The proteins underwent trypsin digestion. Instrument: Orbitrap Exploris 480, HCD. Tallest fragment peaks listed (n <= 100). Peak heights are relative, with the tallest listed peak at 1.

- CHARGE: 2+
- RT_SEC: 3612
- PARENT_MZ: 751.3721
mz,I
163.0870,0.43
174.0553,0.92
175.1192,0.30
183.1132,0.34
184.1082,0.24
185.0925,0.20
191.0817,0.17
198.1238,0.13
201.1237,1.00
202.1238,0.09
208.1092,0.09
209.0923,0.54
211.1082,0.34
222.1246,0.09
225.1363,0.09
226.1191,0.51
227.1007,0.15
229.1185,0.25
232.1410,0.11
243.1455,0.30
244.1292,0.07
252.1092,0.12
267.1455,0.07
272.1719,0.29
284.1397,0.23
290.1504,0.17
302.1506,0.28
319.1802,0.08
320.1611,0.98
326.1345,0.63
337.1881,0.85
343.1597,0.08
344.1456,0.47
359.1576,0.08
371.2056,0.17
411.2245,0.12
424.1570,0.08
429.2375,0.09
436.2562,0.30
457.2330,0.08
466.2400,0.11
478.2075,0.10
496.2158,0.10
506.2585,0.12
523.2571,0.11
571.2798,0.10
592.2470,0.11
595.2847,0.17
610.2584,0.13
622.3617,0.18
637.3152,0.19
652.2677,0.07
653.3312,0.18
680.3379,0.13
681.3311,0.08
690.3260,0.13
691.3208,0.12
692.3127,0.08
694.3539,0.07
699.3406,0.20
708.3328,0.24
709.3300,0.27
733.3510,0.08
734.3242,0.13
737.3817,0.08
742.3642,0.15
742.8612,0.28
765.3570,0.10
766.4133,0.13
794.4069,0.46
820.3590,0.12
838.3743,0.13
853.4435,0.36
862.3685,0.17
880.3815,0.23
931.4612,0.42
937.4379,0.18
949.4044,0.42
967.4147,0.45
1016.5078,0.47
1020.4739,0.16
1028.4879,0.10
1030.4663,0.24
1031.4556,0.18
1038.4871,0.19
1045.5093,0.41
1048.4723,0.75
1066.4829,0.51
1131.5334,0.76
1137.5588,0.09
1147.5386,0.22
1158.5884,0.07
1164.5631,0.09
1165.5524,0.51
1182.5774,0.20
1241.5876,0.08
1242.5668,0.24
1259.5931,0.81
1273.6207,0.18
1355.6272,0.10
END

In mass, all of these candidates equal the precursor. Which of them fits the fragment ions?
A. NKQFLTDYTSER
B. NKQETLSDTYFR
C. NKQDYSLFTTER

NKQDYSLFTTER, choice C.

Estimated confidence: 90%
Assignments: y1 (175.1192), b2-H2O (225.1363), b2-NH3 (226.1191), b2 (243.1455), b3 (371.2056), y4 (506.2585), y5 (653.3312), y11++ (694.3539), parent-H2O++ (742.3642), parent-NH3++ (742.8612), y6 (766.4133), y7 (853.4435), y8 (1016.5078), y9 (1131.5334), y10-H2O (1241.5876), y10-NH3 (1242.5668), y10 (1259.5931)